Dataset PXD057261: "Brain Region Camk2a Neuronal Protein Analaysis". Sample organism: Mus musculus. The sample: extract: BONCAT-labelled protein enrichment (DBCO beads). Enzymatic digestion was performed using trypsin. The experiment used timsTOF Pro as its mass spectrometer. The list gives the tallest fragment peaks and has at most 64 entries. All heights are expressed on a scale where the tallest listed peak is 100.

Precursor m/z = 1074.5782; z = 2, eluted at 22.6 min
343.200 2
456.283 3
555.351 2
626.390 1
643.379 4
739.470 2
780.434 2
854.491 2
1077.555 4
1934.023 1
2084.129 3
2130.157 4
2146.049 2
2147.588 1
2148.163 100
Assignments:
643.38	y6
780.43	y7
1934.02	y18
343.20	b3
456.28	b4
555.35	b5
626.39	b6
739.47	b7
854.49	b8
2148.16	p
Plausible peptides:
* TLQLVALDADTINHPAQLSK - 0.90
Molecular formula: C94H158N26O31
Precursor error: -7.8 ppm
Matched intensity: 89%
Bond coverage: 9 of 19
Protein match: Voltage-dependent L-type calcium channel subunit beta-1 (Cacnb1, Q8R3Z5)
Position in protein: 315-334
Protein's organism: Mus musculus
Observed mass: 2147.142 Da
Residues the ladder does not order: T1-L2, A9-N13, P15-K20